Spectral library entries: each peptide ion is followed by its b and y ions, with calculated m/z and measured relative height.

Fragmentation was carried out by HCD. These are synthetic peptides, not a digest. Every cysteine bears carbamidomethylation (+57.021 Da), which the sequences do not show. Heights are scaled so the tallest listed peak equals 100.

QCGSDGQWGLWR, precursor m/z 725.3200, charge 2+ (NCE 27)
175.12: 35 y1; 289.10: 27 b2; 361.20: 58 y2; 474.28: 19 y3; 531.30: 98 y4; 605.20: 9 b6; 661.29: 24 y11²⁺; 717.38: 97 y5;
845.44: 18 y6; 902.46: 80 y7; 1017.49: 44 y8; 1104.52: 21 y9; 1161.54: 100 y10; 1321.57: 10 y11

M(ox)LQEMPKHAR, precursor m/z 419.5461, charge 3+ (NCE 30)
175.12: 50 y1; 192.11: 38 y3²⁺; 246.16: 35 y2; 261.13: 6 b2; 304.68: 52 y5²⁺; 370.21: 33 y6²⁺; 383.21: 100 y3; 434.73: 13 y7²⁺;
498.76: 30 y8²⁺; 511.31: 28 y4; 555.30: 21 y9²⁺; 608.36: 100 y5; 739.40: 25 y6; 868.45: 18 y7; 874.42: 3 b7

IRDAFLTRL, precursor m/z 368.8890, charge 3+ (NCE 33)
132.10: 4 y1; 193.11: 5 b3²⁺; 270.19: 6 b2; 288.20: 7 y2; 385.22: 49 b3; 389.25: 100 y3; 456.26: 50 b4; 487.28: 3 b8²⁺;
502.33: 52 y4; 603.32: 36 b5; 649.40: 5 y5

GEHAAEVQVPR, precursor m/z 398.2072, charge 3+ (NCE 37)
136.59: 8 y2²⁺; 175.12: 71 y1; 186.12: 2 y3²⁺; 272.17: 100 y2; 324.13: 53 b3; 371.24: 58 y3; 395.17: 48 b4; 466.20: 43 b5;
499.30: 53 y4; 595.25: 49 b6; 598.37: 4 y5; 694.32: 9 b7

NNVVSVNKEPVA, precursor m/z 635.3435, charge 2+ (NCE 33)
189.12: 4 y2; 229.09: 100 b2; 286.18: 20 y3; 328.16: 69 b3; 415.22: 3 y4; 427.23: 7 b4; 428.24: 2 b8²⁺; 492.76: 2 b9²⁺;
514.26: 2 b5; 541.29: 3 b10²⁺; 543.31: 5 y5; 590.82: 1 b11²⁺; 613.33: 1 b6; 657.36: 36 y6; 727.37: 1 b7; 756.43: 7 y7;
843.46: 13 y8; 942.53: 13 y9; 984.51: 15 b9; 1041.59: 2 y10

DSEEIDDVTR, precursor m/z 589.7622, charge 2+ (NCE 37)
175.12: 65 y1; 203.07: 27 b2; 276.17: 20 y2; 332.11: 18 b3; 375.24: 62 y3; 461.15: 13 b4; 490.26: 58 y4; 605.29: 100 y5;
718.37: 100 y6; 847.42: 73 y7; 976.46: 29 y8

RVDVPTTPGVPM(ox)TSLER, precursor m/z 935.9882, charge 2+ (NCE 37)
175.12: 29 y1; 256.18: 5 b2; 304.16: 2 y2; 371.20: 100 b3; 417.25: 2 y3; 462.25: 1 b9²⁺; 470.27: 26 b4; 504.28: 12 y4;
567.32: 1 b5; 602.31: 1 y11²⁺; 605.33: 5 y5; 668.37: 3 b6; 769.42: 9 b7; 849.41: 2 y7; 923.49: 6 b9; 1022.56: 21 b10;
1102.56: 2 y10; 1203.60: 1 y11; 1401.70: 3 y13; 1500.77: 2 y14; 1696.86: 1 b16

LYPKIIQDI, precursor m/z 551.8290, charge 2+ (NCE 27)
132.10: 6 y1; 247.13: 12 y2; 277.15: 20 b2; 375.19: 3 y3; 413.76: 31 y7²⁺; 488.27: 2 y4; 495.29: 2 y8²⁺; 502.30: 1 b4;
601.36: 2 y5; 615.39: 2 b5; 728.47: 3 b6; 729.45: 3 y6; 826.50: 100 y7; 856.53: 3 b7; 971.56: 5 b8; 989.57: 3 y8

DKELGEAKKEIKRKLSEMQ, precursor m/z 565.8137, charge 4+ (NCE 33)
147.08: 100 y1; 187.09: 2 b3²⁺; 244.13: 21 b2; 278.12: 6 y2; 373.17: 11 b3; 486.26: 4 b4; 500.28: 2 b9²⁺; 530.31: 6 y13³⁺;
543.28: 4 b5; 564.80: 2 b10²⁺; 573.33: 3 y14³⁺; 592.33: 2 y15³⁺; 618.70: 3 b16³⁺; 630.03: 4 y16³⁺; 631.35: 2 y10²⁺; 661.71: 12 b17³⁺;
673.04: 8 y17³⁺; 695.40: 8 y11²⁺; 705.39: 18 b18³⁺

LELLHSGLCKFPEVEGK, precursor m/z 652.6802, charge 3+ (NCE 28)
147.11: 13 y1; 204.13: 34 y2; 243.13: 87 b2; 329.67: 9 y6²⁺; 333.18: 11 y3; 356.22: 32 b3; 403.21: 7 y7²⁺; 432.25: 13 y4;
432.25: 13 b8²⁺; 467.26: 5 y8²⁺; 469.30: 5 b4; 547.27: 8 y9²⁺; 561.29: 5 y5; 576.32: 9 b10²⁺; 606.36: 11 b5; 632.32: 8 y11²⁺;
649.85: 35 b11²⁺; 658.34: 100 y6; 675.84: 28 y12²⁺; 693.39: 5 b6; 744.37: 63 y13²⁺; 750.41: 5 b7; 762.90: 4 b13²⁺; 800.91: 40 y14²⁺;
805.41: 29 y7; 857.45: 75 y15²⁺; 863.50: 14 b8; 876.95: 9 b15²⁺; 921.97: 22 y16²⁺; 933.50: 9 y8; 1023.53: 14 b9; 1093.53: 3 y9;
1151.62: 7 b10

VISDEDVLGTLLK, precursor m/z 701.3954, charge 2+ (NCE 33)
147.11: 9 y1; 213.16: 40 b2; 260.20: 6 y2; 300.19: 4 b3; 373.28: 7 y3; 474.33: 6 y4; 531.35: 22 y5; 644.43: 21 y6;
659.29: 6 b6; 743.50: 11 y7; 758.36: 1 b7; 858.53: 12 y8; 987.57: 13 y9; 1102.60: 14 y10; 1189.63: 100 y11; 1302.72: 3 y12

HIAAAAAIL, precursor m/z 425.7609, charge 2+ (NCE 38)
132.10: 48 y1; 245.19: 9 y2; 251.15: 65 b2; 322.19: 32 b3; 393.22: 34 b4; 464.26: 68 b5; 535.30: 100 b6; 606.34: 30 b7

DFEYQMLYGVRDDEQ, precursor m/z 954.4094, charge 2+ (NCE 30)
147.08: 18 y1; 263.10: 72 b2; 276.12: 1 y2; 391.15: 1 y3; 392.15: 87 b3; 506.17: 1 y4; 555.21: 18 b4; 662.27: 58 y5;
683.27: 12 b5; 761.34: 14 y6; 814.31: 16 b6; 818.36: 100 y7; 927.39: 5 b7; 981.43: 90 y8; 1090.45: 1 b8; 1094.51: 54 y9;
1147.48: 1 b9; 1225.55: 54 y10; 1353.61: 24 y11; 1402.65: 2 b11; 1516.67: 11 y12; 1517.67: 12 b12; 1632.70: 2 b13; 1645.72: 2 y13;
1761.74: 1 b14